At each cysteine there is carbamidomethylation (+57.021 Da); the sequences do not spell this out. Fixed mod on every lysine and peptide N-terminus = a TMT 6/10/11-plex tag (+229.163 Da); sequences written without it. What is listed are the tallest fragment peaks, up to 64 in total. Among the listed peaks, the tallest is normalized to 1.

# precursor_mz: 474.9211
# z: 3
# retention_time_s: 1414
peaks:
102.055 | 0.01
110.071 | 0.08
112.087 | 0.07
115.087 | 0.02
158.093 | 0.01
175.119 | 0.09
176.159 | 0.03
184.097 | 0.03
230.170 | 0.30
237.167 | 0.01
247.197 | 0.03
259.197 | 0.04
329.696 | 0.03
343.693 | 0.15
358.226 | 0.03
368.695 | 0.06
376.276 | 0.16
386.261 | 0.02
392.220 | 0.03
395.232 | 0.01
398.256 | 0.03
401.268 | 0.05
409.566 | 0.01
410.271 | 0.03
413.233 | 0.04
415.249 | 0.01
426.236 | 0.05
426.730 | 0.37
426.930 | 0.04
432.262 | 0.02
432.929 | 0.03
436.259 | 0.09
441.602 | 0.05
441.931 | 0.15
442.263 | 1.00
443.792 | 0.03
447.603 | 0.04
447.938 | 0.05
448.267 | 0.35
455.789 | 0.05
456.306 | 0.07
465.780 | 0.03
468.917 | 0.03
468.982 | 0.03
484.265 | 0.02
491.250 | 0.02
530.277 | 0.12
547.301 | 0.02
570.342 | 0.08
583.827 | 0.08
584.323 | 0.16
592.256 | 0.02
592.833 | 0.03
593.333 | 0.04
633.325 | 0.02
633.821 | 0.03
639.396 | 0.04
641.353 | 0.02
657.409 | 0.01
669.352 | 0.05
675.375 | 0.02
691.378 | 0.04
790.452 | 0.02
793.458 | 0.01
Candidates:
1) GAGDRPS(+79.97)PK	99%
PTMs: phosphorylation on S7
Calculated mass: 1421.7434 Da
Matched intensity: 54%
Source protein: ATPase family AAA domain-containing protein 3A (Atad3a, Q925I1)
Protein's organism: Mus musculus
Precursor neutral mass: 1421.741 Da
Residues whose order the peaks leave open: G1-A2
Assignments:
112.087	imm. R-NH3
230.170	cleaved tag
237.167	y2^2+
259.197	a1
343.693	b5^2+
358.226	b2
376.276	y1
392.220	b6^2+
398.256	y5-H3PO4^2+
415.249	b3
426.730	b7-H3PO4^2+
442.263	parent-H3PO4^3+
456.306	y2-NH3
468.917	parent-H2O^3+
530.277	b4
639.396	y4-H3PO4
669.352	b5-NH3

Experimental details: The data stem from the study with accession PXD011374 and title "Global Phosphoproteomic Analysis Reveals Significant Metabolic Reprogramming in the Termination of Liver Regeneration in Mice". Sampled organism(s): Mus musculus. Conditions of this sample: material: liver; extract: phosphopeptides (IMAC enrichment). Proteins were proteolysed with trypsin. Instrument: Q Exactive Plus (fragmentation by HCD).